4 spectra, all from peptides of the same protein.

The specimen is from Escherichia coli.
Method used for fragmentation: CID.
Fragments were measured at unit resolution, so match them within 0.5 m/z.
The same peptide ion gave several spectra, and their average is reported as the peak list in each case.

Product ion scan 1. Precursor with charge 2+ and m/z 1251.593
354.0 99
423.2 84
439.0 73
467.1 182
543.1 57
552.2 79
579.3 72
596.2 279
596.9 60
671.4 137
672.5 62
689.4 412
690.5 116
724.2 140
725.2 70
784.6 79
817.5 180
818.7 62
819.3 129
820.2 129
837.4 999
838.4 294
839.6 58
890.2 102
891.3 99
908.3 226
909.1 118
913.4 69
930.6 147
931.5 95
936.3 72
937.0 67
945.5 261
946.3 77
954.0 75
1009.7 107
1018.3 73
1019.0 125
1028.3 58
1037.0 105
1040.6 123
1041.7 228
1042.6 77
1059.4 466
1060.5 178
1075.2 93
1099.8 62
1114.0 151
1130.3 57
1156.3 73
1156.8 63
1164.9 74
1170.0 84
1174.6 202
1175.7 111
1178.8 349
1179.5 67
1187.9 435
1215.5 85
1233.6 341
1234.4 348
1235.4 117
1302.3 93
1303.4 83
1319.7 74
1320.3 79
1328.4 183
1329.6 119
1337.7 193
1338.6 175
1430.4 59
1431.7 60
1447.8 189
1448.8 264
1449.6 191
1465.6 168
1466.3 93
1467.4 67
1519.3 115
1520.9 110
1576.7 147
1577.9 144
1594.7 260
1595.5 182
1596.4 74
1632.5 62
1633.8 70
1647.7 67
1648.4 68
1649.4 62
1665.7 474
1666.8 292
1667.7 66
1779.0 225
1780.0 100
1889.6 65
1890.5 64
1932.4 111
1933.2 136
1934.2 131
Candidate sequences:
  Q[Gln->pyro-Glu]NQLEQLAEQYDELKHEFEK 0.99
Peak assignments: 354.0 is b3 | 423.2 is y3 | 467.1 is b4 | 552.2 is y4 | 579.3 is b5-NH3 | 596.2 is b5 | 689.4 is y5 | 690.5 is y5 M+1 | 724.2 is b6 | 725.2 is b6 M+1 | 817.5 is y6 | 819.3 is b7-H2O | 820.2 is b7-NH3 | 837.4 is b7 | 838.4 is b7 M+1 | 890.2 is y14^2+ or b8-H2O | 908.3 is b8 | 913.4 is y7-NH3 | 930.6 is y7 | 931.5 is y7 M+1 | 954.0 is y15^2+ | 1040.6 is b17^2+ | 1059.4 is y8 | 1060.5 is y8 M+1 | 1075.2 is y17^2+ | 1114.0 is b18^2+ | 1174.6 is y9 | 1175.7 is y9 M+1 | 1178.8 is b19^2+ | 1319.7 is y10-H2O | 1328.4 is b11 | 1329.6 is b11 M+1 | 1337.7 is y10 | 1338.6 is y10 M+1 | 1465.6 is y11 | 1576.7 is y12-H2O | 1594.7 is y12 | 1595.5 is y12 M+1 | 1647.7 is y13-H2O | 1665.7 is y13 | 1666.8 is y13 M+1 | 1779.0 is y14 | 1780.0 is y14 M+1

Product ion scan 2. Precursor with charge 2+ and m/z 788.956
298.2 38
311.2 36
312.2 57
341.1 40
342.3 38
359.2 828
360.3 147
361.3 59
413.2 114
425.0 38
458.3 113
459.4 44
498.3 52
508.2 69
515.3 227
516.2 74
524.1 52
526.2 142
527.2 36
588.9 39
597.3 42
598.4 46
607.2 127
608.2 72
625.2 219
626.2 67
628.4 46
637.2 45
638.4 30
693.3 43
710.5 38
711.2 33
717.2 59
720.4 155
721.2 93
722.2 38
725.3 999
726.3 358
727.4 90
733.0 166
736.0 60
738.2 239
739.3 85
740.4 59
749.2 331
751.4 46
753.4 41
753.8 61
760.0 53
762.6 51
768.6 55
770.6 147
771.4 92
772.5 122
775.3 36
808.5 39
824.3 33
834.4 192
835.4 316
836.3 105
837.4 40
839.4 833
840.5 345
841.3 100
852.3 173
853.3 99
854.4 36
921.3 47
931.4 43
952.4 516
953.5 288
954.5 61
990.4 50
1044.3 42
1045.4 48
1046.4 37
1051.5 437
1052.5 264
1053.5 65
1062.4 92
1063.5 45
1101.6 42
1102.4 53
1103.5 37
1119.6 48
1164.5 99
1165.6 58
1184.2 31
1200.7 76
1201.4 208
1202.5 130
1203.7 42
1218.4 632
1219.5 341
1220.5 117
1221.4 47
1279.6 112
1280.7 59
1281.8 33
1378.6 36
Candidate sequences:
  TPVDIVLNPLGVPSR 0.99
Peak assignments: 298.2 is b3 | 341.1 is y3-H2O | 359.2 is y3 | 360.3 is y3 M+1 | 413.2 is b4 | 458.3 is y4 | 459.4 is y4 M+1 | 508.2 is b5-H2O | 515.3 is y5 | 516.2 is y5 M+1 | 526.2 is b5 | 527.2 is b5 M+1 | 597.3 is a6 | 607.2 is b6-H2O | 625.2 is b6 | 626.2 is b6 M+1 | 628.4 is y6 | 720.4 is b7-H2O | 725.3 is y7 | 726.3 is y7 M+1 | 738.2 is b7 or y14^2+ | 834.4 is b8-H2O | 839.4 is y8 | 840.5 is y8 M+1 | 852.3 is b8 | 853.3 is b8 M+1 | 931.4 is b9-H2O | 952.4 is y9 | 953.5 is y9 M+1 | 1045.4 is b10-NH3 | 1046.4 is b10-NH3 M+1 | 1051.5 is y10 | 1052.5 is y10 M+1 | 1062.4 is b10 | 1063.5 is b10 M+1 | 1101.6 is b11-H2O | 1102.4 is b11-NH3 | 1103.5 is b11-NH3 M+1 | 1119.6 is b11 | 1164.5 is y11 | 1165.6 is y11 M+1 | 1279.6 is y12 | 1280.7 is y12 M+1 | 1378.6 is y13

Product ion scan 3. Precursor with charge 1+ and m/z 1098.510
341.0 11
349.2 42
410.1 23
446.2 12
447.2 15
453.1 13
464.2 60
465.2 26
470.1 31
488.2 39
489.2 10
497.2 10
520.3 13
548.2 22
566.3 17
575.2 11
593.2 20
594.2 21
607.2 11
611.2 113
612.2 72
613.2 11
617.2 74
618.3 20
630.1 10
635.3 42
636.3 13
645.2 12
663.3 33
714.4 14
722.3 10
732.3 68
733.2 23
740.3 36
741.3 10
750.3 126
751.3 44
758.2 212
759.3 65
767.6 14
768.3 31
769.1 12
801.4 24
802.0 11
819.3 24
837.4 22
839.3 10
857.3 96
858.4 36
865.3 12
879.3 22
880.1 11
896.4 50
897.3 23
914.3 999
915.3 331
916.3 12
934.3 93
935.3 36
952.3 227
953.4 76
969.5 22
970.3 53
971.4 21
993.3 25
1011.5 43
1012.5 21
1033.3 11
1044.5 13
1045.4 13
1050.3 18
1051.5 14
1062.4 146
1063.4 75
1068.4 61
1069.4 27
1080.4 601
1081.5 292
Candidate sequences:
  SPGVFFDSDK 0.99
Peak assignments: 611.2 is y5 | 750.3 is b7 | 751.3 is b7 M+1 | 758.2 is y6 | 759.3 is y6 M+1 | 857.3 is y7 | 858.4 is y7 M+1 | 914.3 is y8 | 915.3 is y8 M+1 | 934.3 is b9-H2O | 935.3 is b9-H2O M+1 | 952.3 is b9 | 953.4 is b9 M+1 | 1080.4 is parent-H2O

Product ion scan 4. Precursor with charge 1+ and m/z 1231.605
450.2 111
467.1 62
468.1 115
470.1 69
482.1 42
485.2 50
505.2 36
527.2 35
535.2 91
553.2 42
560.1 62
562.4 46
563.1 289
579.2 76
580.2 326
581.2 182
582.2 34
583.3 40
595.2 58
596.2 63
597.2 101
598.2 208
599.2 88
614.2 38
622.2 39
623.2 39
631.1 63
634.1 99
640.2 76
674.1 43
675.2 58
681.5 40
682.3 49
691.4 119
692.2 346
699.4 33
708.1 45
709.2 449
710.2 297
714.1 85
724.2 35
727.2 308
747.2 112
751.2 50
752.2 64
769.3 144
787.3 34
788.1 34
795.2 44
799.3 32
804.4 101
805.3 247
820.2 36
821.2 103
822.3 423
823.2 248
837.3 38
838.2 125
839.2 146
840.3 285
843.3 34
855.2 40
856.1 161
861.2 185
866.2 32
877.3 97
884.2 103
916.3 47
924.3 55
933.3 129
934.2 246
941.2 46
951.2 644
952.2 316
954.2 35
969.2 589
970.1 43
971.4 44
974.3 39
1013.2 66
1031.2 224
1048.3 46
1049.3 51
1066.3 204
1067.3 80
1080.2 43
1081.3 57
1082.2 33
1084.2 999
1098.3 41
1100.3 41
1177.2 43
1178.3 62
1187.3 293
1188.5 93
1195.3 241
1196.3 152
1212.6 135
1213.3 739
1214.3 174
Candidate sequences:
  SLGINIELEDE 0.99
Peak assignments: 580.2 is b6-H2O | 598.2 is b6 | 599.2 is b6 M+1 | 634.1 is y5 | 709.2 is b7-H2O | 727.2 is b7 | 747.2 is y6 | 822.3 is b8-H2O | 823.2 is b8-H2O M+1 | 840.3 is b8 | 861.2 is y7 | 951.2 is b9-H2O | 952.2 is b9-H2O M+1 | 1066.3 is b10-H2O | 1067.3 is b10-H2O M+1 | 1213.3 is parent-H2O

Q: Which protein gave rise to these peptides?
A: DNA-directed RNA polymerase subunit beta (rpoB, P0A8V2).

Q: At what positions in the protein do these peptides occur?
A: SPGVFFDSDK (152-161), QNQLEQLAEQYDELKHEFEK (1008-1027), TPVDIVLNPLGVPSR (1092-1106), SLGINIELEDE (1332-1342).

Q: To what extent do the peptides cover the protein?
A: Out of 1342 residues, 56; that is 4%.